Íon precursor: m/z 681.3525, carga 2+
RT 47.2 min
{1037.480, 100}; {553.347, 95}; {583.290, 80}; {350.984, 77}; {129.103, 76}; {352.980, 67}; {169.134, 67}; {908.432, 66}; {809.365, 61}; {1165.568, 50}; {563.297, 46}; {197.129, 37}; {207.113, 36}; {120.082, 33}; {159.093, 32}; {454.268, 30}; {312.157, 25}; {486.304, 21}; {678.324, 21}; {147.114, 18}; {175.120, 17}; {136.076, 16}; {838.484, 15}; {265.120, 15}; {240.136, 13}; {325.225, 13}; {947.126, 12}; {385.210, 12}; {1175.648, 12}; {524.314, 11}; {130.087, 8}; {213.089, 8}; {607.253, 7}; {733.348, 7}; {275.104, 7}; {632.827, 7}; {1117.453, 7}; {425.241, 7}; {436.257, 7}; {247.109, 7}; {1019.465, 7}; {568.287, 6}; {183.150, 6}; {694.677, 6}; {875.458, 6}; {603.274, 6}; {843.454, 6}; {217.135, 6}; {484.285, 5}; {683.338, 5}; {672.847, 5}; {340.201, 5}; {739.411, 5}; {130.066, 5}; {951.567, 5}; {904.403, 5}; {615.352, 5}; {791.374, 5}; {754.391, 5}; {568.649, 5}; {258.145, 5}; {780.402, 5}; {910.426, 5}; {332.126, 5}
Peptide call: PVKEVMDTWTR
Match confidence: 99%
Lower-ranked matches: n/a
PTMs: none | Chemical formula: C60H96N16O18S | Theoretical neutral mass: 1360.6809 Da | Protein match: Glutamyl aminopeptidase (ENPEP, Q07075) | Location: 530-540 | Neutral mass: 1360.690 Da | Order not shown by the fragments: T8-T10
Interpreted peaks:
159.093,W immonium
169.134,a(2)
175.120,y(1)
197.129,b(2)
240.136,int. KE-H2O
258.145,int. KE
325.225,b(3)
436.257,b(4)-H2O
454.268,b(4)
563.297,y(4)
583.290,y(9)^2
632.827,y(10)^2
678.324,y(5)
809.365,y(6)
908.432,y(7)
1019.465,y(8)-H2O
1037.480,y(8)
1165.568,y(9)

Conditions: Sampled organism(s): Homo sapiens. Spectra were acquired by HCD fragmentation.